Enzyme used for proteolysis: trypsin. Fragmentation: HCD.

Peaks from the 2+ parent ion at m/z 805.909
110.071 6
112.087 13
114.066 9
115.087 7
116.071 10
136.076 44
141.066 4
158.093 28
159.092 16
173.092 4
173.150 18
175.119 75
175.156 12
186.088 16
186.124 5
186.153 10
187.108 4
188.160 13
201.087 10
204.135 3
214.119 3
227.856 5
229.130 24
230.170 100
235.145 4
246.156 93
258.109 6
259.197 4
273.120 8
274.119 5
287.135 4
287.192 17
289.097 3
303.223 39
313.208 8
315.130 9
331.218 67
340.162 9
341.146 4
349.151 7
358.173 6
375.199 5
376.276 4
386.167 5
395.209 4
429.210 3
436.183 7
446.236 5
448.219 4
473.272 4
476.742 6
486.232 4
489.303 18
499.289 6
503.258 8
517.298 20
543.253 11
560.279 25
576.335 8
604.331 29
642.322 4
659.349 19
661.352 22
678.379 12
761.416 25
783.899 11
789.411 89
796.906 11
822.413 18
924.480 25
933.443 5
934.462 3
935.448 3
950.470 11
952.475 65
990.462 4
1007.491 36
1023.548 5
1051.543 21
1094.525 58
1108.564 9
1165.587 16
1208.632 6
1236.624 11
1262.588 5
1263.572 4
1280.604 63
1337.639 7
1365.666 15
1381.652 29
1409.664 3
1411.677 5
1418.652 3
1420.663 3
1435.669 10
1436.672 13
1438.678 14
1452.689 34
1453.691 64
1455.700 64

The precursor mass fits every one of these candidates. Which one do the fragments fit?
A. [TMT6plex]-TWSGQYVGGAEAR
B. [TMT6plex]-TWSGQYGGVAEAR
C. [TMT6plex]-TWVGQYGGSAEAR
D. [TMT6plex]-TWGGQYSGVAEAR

Candidate A: [TMT6plex]-TWSGQYVGGAEAR.

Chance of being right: 99%
Interpreted peaks: 175.119 y(1) | 246.156 y(2) | 375.199 y(3) | 446.236 y(4) | 503.258 y(5) | 560.279 y(6) | 659.349 y(7) | 822.413 y(8) | 950.470 y(9) | 1007.491 y(10) | 1094.525 y(11) | 1280.604 y(12) | 331.218 b(1) | 517.298 b(2) | 604.331 b(3) | 661.352 b(4) | 789.411 b(5) | 952.475 b(6) | 1051.543 b(7) | 1108.564 b(8) | 1165.587 b(9) | 1236.624 b(10) | 1365.666 b(11) | 158.093 y(1)-NH3 | 229.130 y(2)-NH3 | 358.173 y(3)-NH3 | 429.210 y(4)-NH3 | 486.232 y(5)-NH3 | 543.253 y(6)-NH3 | 642.322 y(7)-NH3 | 933.443 y(9)-NH3 | 990.462 y(10)-NH3 | 1262.588 y(12)-H2O | 1263.572 y(12)-NH3 | 499.289 b(2)-H2O | 934.462 b(6)-H2O | 935.448 b(6)-NH3 | 303.223 a(1) | 489.303 a(2) | 576.335 a(3) | 761.416 a(5) | 924.480 a(6) | 1023.548 a(7) | 1208.632 a(10) | 796.906 precursor-H2O²⁺ | 173.092 internal-AE-CO | 186.088 internal-GQ | 201.087 internal-AE | 214.119 internal-VGG | 258.109 internal-GAE | 273.120 internal-SGQ | 274.119 internal-WS | 315.130 internal-GGAE | 349.151 internal-GQY | 436.183 internal-SGQY | 448.219 internal-GQYV | 112.087 immonium R-NH3 | 136.076 immonium Y | 159.092 immonium W | 230.170 cleaved tag